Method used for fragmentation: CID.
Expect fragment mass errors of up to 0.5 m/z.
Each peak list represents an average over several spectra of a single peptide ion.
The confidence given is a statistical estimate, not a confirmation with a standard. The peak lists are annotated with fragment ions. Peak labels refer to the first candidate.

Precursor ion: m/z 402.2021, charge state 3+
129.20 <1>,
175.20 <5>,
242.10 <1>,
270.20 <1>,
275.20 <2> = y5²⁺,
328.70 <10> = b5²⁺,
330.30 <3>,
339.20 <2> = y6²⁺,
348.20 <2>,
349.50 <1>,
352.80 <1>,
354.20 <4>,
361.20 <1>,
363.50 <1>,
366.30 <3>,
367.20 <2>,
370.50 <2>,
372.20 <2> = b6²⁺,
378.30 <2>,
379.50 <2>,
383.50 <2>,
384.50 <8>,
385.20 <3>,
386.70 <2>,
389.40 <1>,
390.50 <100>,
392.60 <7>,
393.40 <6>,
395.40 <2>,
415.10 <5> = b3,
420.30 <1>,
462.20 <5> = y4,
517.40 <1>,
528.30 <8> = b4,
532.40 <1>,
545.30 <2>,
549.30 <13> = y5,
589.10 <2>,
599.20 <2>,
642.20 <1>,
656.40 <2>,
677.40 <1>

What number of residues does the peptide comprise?
Residue count: 10.

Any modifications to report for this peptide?
Negative.

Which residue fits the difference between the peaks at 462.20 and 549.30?
For a gap of 87.10, the match is serine (S), with residue mass 87.03.

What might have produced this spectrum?
REELQSNSNK
Chance of being right: 99%

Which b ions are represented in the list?
b3, b4, b5 and b6.

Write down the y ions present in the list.
y4, y5 and y6.

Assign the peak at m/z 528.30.
The ion observed at m/z 528.30 is b4. It represents the first 4 residues (REEL), charge 1+.